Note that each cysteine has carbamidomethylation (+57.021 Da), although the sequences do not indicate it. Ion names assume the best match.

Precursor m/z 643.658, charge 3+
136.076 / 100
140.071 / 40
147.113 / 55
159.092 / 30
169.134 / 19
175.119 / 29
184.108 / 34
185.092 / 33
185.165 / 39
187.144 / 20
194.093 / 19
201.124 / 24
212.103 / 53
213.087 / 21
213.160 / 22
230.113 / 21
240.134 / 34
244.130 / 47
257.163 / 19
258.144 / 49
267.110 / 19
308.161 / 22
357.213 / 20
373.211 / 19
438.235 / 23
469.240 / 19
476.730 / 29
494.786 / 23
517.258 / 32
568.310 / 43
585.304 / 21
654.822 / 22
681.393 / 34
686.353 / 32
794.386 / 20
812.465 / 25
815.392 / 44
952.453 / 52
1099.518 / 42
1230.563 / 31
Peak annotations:
147.113,y1 +K
438.235,y3 +YQ
585.304,y4 +F
686.353,y5 +T
815.392,y6 +E
952.453,y7 +H
476.730,y7^2
1099.518,y8 +F
1230.563,y9 +M
230.113,b2 +QT
257.163,y2-H2O
258.144,y2-NH3
212.103,b2-H2O
213.087,b2-NH3
469.240,b5-H2O
568.310,b6-H2O
681.393,b7-H2O
185.165,internal-VI-CO
201.124,internal-IS
213.160,internal-VI
244.130,internal-SGV
267.110,internal-HE
357.213,internal-ISGV
136.076,immonium Y
Likeliest peptide: QTISGVIMFHETFYQK, high
Molecular formula: C89H133N21O25S
Matched intensity: 67%
Taxon: Trichuris suis
Neutral mass: 1927.952 Da
Order taken from the database: Q1-T2, I3-I7, Y14-Q15

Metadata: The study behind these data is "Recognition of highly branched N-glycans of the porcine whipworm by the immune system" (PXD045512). Organism(s): Trichuris suis. The digest was prepared with trypsin. Measured on Q Exactive.